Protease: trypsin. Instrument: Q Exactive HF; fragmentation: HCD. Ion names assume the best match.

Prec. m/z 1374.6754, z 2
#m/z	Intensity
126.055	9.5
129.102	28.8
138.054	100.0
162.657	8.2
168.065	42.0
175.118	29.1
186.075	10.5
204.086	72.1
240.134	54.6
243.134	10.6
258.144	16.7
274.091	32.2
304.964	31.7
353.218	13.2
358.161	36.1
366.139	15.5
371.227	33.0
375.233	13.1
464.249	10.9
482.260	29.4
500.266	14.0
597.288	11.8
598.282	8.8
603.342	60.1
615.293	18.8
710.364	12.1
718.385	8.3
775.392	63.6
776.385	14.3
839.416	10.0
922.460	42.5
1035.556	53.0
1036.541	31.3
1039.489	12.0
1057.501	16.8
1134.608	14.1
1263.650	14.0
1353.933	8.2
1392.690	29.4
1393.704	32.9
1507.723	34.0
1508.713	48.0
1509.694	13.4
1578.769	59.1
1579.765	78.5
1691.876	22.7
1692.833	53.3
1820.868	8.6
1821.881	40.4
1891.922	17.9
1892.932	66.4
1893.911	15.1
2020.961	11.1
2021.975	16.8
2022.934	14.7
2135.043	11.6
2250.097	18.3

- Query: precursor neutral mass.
  2747.336 Da, obtained as 2 × (m/z − 1.00728).

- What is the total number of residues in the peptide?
  Number of residues: 24.

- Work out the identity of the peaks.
  175.118 = y1; 240.134 = b2-H2O; 243.134 = internal LE; 258.144 = b2; 353.218 = b3-H2O; 358.161 = internal LED; 371.227 = b3; 375.233 = y3; 482.260 = b4-H2O; 500.266 = b4; 597.288 = b5-H2O; 603.342 = y5; 615.293 = b5; 710.364 = b6-H2O; 775.392 = y7; 839.416 = b7-H2O; 922.460 = y8; 1035.556 = y9; 1039.489 = b9-H2O; 1057.501 = b9; 1134.608 = y10; 1263.650 = y11; 1392.690 = y12; 1393.704 = y12 13C; 1507.723 = y13; 1578.769 = y14; 1579.765 = y14 13C; 1820.868 = y16; 1891.922 = y17; 2020.961 = y18; 2021.975 = y18 13C

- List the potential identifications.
  EKLEDLEAELADEEVLFGDVELSR
Match confidence: high
Close rivals: -